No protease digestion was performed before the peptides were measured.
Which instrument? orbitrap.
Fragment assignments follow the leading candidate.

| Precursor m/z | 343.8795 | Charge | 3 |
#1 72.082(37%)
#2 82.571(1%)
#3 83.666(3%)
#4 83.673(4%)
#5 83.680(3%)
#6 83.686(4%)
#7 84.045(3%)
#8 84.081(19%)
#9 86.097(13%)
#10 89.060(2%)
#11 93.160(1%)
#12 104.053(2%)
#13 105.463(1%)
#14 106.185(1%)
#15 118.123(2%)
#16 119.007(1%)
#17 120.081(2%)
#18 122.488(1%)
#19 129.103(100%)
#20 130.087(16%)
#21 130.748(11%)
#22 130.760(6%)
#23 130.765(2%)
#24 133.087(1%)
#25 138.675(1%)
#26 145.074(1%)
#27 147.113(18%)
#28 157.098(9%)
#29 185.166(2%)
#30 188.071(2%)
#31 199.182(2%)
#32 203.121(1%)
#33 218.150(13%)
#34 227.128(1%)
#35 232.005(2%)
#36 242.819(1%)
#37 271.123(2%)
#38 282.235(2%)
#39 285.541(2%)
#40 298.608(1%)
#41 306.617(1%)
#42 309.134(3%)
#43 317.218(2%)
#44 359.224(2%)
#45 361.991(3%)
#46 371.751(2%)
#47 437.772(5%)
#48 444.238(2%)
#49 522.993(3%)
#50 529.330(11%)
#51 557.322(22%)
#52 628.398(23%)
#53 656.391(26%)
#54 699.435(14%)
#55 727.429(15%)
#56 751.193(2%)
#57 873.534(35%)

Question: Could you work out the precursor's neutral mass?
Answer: 1028.617 Da, i.e. (m/z − 1.00728) × 3.

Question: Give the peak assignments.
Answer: 147.113 (y1 +K), 218.150 (y2 +A), 317.218 (y3 +V), 371.751 (y7²⁺), 873.534 (y8 +M), 157.098 (b2 +GV), 444.238 (b4 +MR), 130.087 (y1-NH3), 129.103 (a2), 72.082 (immonium V), 84.081 (immonium K-NH3), 86.097 (immonium L/I), 104.053 (immonium M)

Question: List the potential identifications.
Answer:
- GVMRVGLVAK (confidence 0.99)

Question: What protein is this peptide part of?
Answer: Interleukin enhancer-binding factor 3 (ILF3, Q12906), residues 91 to 100.